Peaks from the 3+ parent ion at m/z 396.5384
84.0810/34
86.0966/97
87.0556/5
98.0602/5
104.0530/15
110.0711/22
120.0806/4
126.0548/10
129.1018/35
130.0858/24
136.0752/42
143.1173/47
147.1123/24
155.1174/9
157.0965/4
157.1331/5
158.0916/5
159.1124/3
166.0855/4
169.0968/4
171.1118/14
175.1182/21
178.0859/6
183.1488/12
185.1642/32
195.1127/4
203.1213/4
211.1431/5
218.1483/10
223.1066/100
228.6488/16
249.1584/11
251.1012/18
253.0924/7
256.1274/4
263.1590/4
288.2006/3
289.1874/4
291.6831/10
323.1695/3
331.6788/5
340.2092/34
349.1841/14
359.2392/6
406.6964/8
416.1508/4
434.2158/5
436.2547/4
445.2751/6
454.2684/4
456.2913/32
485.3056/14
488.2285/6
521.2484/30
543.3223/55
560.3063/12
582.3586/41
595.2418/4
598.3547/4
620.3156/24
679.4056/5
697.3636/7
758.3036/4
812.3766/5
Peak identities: 84.0810: immonium K-17; 86.0966: immonium L/I; 110.0711: immonium H; 129.1018: y1-18; 130.0858: y1-17; 136.0752: immonium Y; 147.1123: y1; 185.1642: a2; 218.1483: y2; 289.1874: y3; 349.1841: y7^2; 406.6964: y8^2; 445.2751: y5; 488.2285: y9^2; 521.2484: b10^2; 560.3063: y6; 697.3636: y7; 812.3766: y8
First choice: VLYDHDGVAAK (confidence 0.99)
PTMs: none
Formula: C53H82N14O17
Calculated mass: 1186.5982 Da
Error: -4.1 ppm
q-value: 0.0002
Protein: Polymerase nucleotidyl transferase domain-containing protein (NITMOv2_1696, A0A0K2GAX1)
Taxon: Nitrospira moscoviensis
Order not shown by the fragments: V1-L2, G7-V8

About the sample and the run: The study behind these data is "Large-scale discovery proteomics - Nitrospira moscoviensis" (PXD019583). Sampled organism(s): Nitrospira moscoviensis. Experimental condition: run type: fraction series; strain: M-1; genome: NZ_CP011801.1; material: cells; medium: NOB mineral salts medium with nitrite; setting: membrane bioreactor, steady state; extract: soluble protein fraction, high pH reversed-phase fractionated; fraction: high pH fraction 3. Cleavage enzyme: trypsin. Instrument for these spectra: Q Exactive.